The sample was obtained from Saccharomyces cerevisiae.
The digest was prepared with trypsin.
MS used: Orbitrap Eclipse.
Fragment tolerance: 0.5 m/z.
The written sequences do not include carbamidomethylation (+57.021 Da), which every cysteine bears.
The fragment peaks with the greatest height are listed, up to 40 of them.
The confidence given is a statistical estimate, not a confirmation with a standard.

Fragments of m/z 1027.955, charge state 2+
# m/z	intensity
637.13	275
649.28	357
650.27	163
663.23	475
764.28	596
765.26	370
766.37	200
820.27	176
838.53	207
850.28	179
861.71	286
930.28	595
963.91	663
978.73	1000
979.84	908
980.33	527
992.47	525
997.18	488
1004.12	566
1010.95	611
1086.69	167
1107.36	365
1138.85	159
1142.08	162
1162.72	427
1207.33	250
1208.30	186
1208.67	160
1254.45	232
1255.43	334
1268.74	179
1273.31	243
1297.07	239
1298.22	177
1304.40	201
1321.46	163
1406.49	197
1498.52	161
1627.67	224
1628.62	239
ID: ENALEDEFEDVTDTAGTAK
Assignment confidence: 0.90
Runners-up: none found
PTMs: none
Theoretical neutral mass: 2053.8964 Da
Share of listed intensity explained: 38%
Organism: Saccharomyces cerevisiae
Order not fixed by the main ion series: N2-L4, D6-E7, D10-V11, D13-K19
Annotation:
m/z 978.73: y10
m/z 963.91: y18 2+
m/z 764.28: y8
m/z 930.28: b8-H2O
m/z 663.23: y7
m/z 765.26: y8 iso1
m/z 1107.36: y11
m/z 1273.31: b11-H2O
m/z 1628.62: y15 iso1
m/z 1254.45: y12
m/z 1627.67: y15
m/z 1498.52: y14